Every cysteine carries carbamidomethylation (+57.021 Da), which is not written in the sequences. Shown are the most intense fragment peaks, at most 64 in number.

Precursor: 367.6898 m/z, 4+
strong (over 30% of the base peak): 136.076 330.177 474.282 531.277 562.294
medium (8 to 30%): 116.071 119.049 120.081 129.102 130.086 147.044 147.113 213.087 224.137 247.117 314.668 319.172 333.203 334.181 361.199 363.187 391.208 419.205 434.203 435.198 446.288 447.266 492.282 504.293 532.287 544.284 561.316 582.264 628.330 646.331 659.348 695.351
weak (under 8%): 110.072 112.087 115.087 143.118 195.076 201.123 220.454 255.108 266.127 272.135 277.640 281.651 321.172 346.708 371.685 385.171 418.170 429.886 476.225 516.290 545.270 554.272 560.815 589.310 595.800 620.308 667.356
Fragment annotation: {"147.11": "y1 +K", "447.27": "y4 +GSR", "224.14": "y4^2", "562.29": "y5 +N(+0.98)", "281.65": "y5^2", "659.35": "y6 +P", "330.18": "y6^2", "220.45": "y6^3", "435.20": "b3 +YDR", "582.26": "b4 +F", "695.35": "b5 +L", "129.10": "y1-18", "130.09": "y1-17", "544.28": "y5-18", "545.27": "y5-17", "321.17": "y6-18^2", "418.17": "b3-17", "554.27": "a4", "667.36": "a5", "363.19": "precursor-18^4", "213.09": "int. PN(+0.98)", "272.14": "int. DR", "419.21": "int. DRF", "532.29": "int. DRFL", "112.09": "R-17 immonium", "120.08": "F immonium", "136.08": "Y immonium"}
Top candidate: YDRFLNPN(+0.98)GSRK
How sure: high
Modifications: deamidation on N8; Precursor error: +2.4 ppm; Cleavages seen: 7 of 11; Source protein: 7-alpha-hydroxycholest-4-en-3-one 12-alpha-hydroxylase (CYP8B1, Q9UNU6); Position in protein: 405-416

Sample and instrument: Source species: Homo sapiens. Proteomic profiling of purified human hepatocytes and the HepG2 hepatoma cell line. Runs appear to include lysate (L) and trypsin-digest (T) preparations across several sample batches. Sample conditions: method: Q Exactive, LC-MS/MS. The protease here was trypsin. Acquired with HCD fragmentation.